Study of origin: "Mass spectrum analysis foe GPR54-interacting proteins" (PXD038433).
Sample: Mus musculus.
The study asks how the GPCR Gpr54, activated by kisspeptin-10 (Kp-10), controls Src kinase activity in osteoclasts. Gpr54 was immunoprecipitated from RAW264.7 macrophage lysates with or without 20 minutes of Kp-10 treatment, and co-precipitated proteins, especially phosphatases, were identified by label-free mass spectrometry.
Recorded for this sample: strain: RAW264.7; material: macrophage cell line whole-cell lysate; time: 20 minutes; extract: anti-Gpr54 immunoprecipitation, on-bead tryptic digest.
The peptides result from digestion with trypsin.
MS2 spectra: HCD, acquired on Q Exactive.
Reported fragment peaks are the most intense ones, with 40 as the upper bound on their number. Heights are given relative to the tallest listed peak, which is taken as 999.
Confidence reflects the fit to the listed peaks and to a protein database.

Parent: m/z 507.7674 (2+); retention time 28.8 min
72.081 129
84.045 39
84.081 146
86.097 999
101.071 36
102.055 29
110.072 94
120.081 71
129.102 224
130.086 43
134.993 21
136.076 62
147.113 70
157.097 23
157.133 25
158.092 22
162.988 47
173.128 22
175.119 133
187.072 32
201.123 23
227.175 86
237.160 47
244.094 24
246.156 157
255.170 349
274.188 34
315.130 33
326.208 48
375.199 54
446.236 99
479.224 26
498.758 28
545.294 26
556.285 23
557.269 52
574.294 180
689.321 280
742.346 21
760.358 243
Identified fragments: y1 +R at 175.12 | y2 +A at 246.16 | y3 +E at 375.20 | y4 +A at 446.24 | y5 +Q at 574.29 | y6 +D at 689.32 | y7 +A at 760.36 | b2 +[+27.9949]-LL at 255.17 | b3 +A at 326.21 | y1-NH3 at 158.09 | y5-H2O at 556.29 | y5-NH3 at 557.27 | y7-H2O at 742.35 | b2-H2O at 237.16 | a2 at 227.18 | precursor-H2O++ at 498.76 | internal-AD at 187.07 | internal-DQ at 244.09 | internal-ADQ at 315.13 | Imm-E-H2O at 84.05 | Imm-L/I at 86.10 | Imm-Q at 101.07 | Imm-E at 102.06
Possible sequences:
#1 [+27.9949]-LLADQAEAR [fair]
Neutral mass: 1013.520 Da